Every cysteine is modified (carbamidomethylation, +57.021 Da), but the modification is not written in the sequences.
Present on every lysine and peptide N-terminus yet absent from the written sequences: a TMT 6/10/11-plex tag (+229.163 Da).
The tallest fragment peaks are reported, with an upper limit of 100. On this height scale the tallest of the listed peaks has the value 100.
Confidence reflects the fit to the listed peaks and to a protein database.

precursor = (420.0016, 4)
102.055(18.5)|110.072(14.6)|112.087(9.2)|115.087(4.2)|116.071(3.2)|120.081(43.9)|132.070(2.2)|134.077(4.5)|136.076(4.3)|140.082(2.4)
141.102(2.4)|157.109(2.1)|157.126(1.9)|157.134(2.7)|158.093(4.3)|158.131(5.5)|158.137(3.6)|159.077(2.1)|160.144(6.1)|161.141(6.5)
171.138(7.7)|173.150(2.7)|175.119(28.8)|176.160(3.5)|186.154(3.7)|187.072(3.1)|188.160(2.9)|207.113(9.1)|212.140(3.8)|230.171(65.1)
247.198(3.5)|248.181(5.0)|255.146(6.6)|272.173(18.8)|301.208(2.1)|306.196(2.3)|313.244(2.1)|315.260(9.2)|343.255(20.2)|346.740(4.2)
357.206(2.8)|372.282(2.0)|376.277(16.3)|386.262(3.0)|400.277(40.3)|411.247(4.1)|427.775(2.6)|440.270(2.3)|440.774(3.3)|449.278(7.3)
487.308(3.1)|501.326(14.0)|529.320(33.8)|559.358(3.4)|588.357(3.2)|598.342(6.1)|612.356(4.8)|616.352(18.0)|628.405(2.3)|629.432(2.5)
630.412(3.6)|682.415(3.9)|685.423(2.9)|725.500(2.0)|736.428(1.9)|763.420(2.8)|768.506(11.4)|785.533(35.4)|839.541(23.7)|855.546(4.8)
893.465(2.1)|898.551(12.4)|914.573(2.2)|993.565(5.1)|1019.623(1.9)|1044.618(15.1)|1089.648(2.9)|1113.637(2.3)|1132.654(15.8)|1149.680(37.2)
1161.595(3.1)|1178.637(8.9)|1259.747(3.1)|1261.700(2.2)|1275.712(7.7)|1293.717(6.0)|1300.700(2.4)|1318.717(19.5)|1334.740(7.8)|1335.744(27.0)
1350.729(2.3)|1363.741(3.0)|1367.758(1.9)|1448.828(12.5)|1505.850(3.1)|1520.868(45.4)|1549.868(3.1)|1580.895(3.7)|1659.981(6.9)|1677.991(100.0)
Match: LGESFEKRPR, confident, 99%
PTMs: only the fixed ones; Formula: C69[13C]8H127N19[15N]2O20; Calculated mass: 1675.9775 Da; Share of listed intensity explained: 44%; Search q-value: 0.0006; From protein: ELL-associated factor 1 (EAF1, Q96JC9); Location: 18-27
What each peak is: 102.055 -> imm. E; 112.087 -> imm. R-NH3; 120.081 -> imm. F; 157.109 -> y1-H2O; 158.093 -> y1-NH3; 175.119 -> y1; 230.171 -> cleaved tag; 255.146 -> y2-NH3; 272.173 -> y2; 315.260 -> a1; 343.255 -> b1; 372.282 -> a2; 400.277 -> b2; 411.247 -> y3-NH3; 449.278 -> y5-NH3 2+; 501.326 -> a3; 529.320 -> b3; 588.357 -> a4; 598.342 -> b4-H2O; 616.352 -> b4; 763.420 -> b5; 768.506 -> y4-NH3; 785.533 -> y4; 914.573 -> y5; 1044.618 -> y6-NH3; 1334.740 -> y9

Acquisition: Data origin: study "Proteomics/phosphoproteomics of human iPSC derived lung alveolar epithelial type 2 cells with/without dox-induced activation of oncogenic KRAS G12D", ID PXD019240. The material is from Homo sapiens. Recorded for this sample: strain: iPSC line with NKX2-1 GFP and SFTPC tdTomato reporters; material: iPSC-derived alveolar epithelial type 2 cells; genotype: doxycycline-inducible KRAS G12D in AAVS1; extract: whole proteome; tmt mix: doxycycline vs vehicle. Peptides were generated by digestion with trypsin. The peptides were measured on Q Exactive HF-X. Processing: isotope clusters collapsed and converted to charge 1; other peaks left as measured.